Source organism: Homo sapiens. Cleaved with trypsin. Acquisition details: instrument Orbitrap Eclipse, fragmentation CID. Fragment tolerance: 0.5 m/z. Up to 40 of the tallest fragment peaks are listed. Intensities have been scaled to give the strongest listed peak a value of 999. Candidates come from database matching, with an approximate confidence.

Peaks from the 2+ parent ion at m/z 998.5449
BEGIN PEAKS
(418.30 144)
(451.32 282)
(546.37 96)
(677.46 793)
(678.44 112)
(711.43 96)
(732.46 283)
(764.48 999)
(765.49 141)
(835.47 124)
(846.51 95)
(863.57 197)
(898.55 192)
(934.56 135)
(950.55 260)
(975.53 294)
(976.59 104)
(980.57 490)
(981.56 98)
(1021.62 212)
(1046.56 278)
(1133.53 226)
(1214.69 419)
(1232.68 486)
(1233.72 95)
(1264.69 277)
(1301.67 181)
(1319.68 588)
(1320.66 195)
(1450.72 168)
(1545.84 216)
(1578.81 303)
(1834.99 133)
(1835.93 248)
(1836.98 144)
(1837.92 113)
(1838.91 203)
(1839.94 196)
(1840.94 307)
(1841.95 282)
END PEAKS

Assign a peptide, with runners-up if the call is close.
[TMTpro]-LGAGEGGEASVSPEK[TMTpro]
P(correct): 99%

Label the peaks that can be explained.
b1 418.30
y1 451.32
b3 546.37
y3 677.46
y3 isotope 678.44
b5 732.46
y4 764.48
y4 isotope 765.49
b7 846.51
y5 863.57
y6 950.55
b8 975.53
b8 isotope 976.59
y7 1021.62
b9 1046.56
b10 1133.53
b11-H2O 1214.69
b11 1232.68
b11 isotope 1233.72
y10 1264.69
b12-H2O 1301.67
b12 1319.68
b12 isotope 1320.66
y12 1450.72
b14 1545.84
y14 1578.81

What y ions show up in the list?
y1, y3, y4, y5, y6, y7, y10, y12 and y14.